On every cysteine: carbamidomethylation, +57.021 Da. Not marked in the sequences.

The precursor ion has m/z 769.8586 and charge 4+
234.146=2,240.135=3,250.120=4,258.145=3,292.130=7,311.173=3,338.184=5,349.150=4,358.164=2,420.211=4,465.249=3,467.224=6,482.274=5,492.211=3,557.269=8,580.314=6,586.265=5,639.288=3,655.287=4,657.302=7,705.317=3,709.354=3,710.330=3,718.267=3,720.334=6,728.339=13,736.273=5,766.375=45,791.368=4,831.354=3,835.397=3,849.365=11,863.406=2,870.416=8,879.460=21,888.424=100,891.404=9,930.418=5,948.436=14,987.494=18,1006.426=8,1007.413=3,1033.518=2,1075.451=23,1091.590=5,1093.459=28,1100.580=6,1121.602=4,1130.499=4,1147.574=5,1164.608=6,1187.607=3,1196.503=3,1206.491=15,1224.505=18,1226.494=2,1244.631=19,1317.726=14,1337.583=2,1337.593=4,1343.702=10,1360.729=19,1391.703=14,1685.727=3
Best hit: AFEHTAAYDSMIANYFGSLVPAYHGESK [0.99]
Modified residues: none | Error: -0.6 ppm | Explained intensity: 63% | Backbone bonds with an ion: 19 of 27 | Neutral mass: 3075.405 Da
Identified fragments: {"234.146": "y2", "240.135": "int GSL-18", "258.145": "int GSL", "292.130": "int FGS", "349.150": "int ANY", "420.211": "y4", "557.269": "y5", "586.265": "b5", "639.288": "b6-18", "655.287": "int PAYHGE", "657.302": "b6", "710.330": "b7-18", "720.334": "y6", "728.339": "b7", "791.368": "y7", "863.406": "a8", "870.416": "y16^2", "888.424": "y8", "891.404": "b8", "948.436": "b26^3", "987.494": "y9", "1006.426": "b9", "1075.451": "b10-18", "1093.459": "b10", "1100.580": "y10", "1187.607": "y11", "1196.503": "a11", "1206.491": "b11-18", "1224.505": "b11", "1244.631": "y12", "1337.583": "b12", "1391.703": "y13", "1685.727": "b15"}

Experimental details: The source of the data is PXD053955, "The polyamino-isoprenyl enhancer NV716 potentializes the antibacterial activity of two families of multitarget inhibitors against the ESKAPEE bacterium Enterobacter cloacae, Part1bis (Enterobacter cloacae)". Taxon: Enterobacter cloacae. The protease used was trypsin. Mass spectrometer used: Q Exactive Plus. Multiply charged fragments may be listed at their singly charged m/z, since the data were charge-deconvoluted.